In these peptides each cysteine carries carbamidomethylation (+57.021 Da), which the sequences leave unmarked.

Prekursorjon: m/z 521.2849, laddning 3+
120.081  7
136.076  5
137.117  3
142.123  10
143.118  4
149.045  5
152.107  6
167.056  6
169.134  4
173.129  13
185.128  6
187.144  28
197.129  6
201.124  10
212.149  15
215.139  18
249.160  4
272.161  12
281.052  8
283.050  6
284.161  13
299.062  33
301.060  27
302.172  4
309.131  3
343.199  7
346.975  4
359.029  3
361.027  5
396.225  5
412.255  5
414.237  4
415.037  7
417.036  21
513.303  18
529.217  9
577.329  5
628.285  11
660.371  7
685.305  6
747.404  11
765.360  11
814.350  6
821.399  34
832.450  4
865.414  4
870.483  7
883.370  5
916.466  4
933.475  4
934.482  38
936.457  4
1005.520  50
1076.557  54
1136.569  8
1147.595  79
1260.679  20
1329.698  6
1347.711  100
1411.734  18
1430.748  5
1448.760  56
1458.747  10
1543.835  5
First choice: LTSLAAALDENK[+8.0142]DGK[+8.0142]
Estimated confidence: 99%
Modified residues: a heavy SILAC label on K12 and a heavy SILAC label on K15
Chemical formula: C53[13C]12H112N14[15N]4O25
Theoretical neutral mass: 1560.8330 Da
Matched intensity: 64%
Species: Homo sapiens
Stretches of unproven order: D9-E10, N11-D13, G14-K15
Annotation: y1-H2O 137.117, internal-SL-CO 173.129, internal-LA 185.128, a2 187.144, b2-H2O 197.129, internal-SL 201.124, y2 212.149, b2 215.139, internal-SLA 272.161, b3-H2O 284.161, b3 302.172, internal-SLAA 343.199, y5 577.329, y7 821.399, y8-H2O 916.466, y8 934.482, y9 1005.520, y10 1076.557, y11 1147.595, y12 1260.679, y13-H2O 1329.698, y13 1347.711, y14-H2O 1430.748, y14 1448.760

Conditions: The specimen is from Homo sapiens. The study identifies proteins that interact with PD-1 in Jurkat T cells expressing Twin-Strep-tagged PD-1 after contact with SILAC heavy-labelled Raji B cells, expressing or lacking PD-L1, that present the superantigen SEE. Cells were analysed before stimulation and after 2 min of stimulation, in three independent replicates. Sample details: strain: Jurkat T cells with heavy-labelled Raji B cells; material: PD-1-OST affinity-purified complexes from cell lysate; extract: Strep-Tactin affinity purification. Proteolysis: trypsin. Instrument of acquisition: Orbitrap Fusion Lumos. Peaks come from MaxQuant's processed lists, in which most multiply charged fragments are given as 1+.